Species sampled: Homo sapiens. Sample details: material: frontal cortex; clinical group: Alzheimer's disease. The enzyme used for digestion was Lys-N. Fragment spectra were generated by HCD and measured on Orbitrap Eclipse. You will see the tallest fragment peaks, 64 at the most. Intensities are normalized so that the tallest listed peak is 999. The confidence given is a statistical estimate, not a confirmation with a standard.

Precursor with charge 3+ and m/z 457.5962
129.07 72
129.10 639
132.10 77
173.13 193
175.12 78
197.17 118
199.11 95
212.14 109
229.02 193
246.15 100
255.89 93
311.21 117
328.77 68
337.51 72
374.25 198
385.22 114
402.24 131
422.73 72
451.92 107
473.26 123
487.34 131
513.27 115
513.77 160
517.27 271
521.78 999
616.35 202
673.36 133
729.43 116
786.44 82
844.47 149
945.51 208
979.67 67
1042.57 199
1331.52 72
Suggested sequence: KSIPTDNQIKAR
Match probability: 0.99
Runners-up: none found
Elemental formula: C58H103N19O19 | Calculated mass: 1369.7678 Da | Precursor error: -0.7 ppm | Intensity explained: 49% | Bonds covered: 8 of 11 | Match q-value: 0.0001 | Species: Homo sapiens | Residues the ladder does not order: K1-I3, N7-Q8
Ion assignments: 175.12 y1, 199.11 b2-NH3, 246.15 y2, 311.21 b3-H2O, 374.25 y3, 422.73 y7^2, 451.92 precursor-NH3^3, 473.26 y8^2, 487.34 y4, 513.27 y9-NH3^2, 521.78 y9^2, 729.43 y6, 844.47 y7, 945.51 y8, 1042.57 y9